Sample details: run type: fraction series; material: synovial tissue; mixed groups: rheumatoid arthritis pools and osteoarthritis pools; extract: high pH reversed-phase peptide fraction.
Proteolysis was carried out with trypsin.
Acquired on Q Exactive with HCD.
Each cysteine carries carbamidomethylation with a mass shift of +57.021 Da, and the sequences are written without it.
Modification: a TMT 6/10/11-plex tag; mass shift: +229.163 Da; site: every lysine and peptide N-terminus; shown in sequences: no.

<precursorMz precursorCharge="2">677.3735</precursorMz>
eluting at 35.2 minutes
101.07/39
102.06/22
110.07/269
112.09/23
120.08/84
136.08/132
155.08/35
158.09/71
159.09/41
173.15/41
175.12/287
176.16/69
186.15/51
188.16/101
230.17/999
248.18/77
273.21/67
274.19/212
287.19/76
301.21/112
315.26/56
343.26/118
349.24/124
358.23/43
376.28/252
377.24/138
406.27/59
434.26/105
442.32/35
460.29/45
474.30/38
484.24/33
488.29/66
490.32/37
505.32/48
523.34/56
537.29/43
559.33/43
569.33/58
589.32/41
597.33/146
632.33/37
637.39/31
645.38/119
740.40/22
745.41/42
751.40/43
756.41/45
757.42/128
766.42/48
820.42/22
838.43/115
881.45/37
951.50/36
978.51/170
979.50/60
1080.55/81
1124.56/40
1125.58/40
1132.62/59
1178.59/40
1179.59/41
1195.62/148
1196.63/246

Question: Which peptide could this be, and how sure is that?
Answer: GFYPGSIEVR
Posterior probability: 0.99
Alternatives: -

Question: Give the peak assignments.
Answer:
- y1, 175.12
- y2, 274.19
- y7, 757.42
- b1, 287.19
- b2, 434.26
- b3, 597.33
- b5, 751.40
- b6, 838.43
- b8, 1080.55
- y1-NH3, 158.09
- y7-NH3, 740.40
- b6-H2O, 820.42
- a2, 406.27
- a3, 569.33
- int(PGSIE), 484.24
- imm(E), 102.06
- imm(R-NH3), 112.09
- imm(F), 120.08
- imm(Y), 136.08
- tag ion, 230.17

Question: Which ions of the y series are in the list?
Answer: y1, y2 and y7.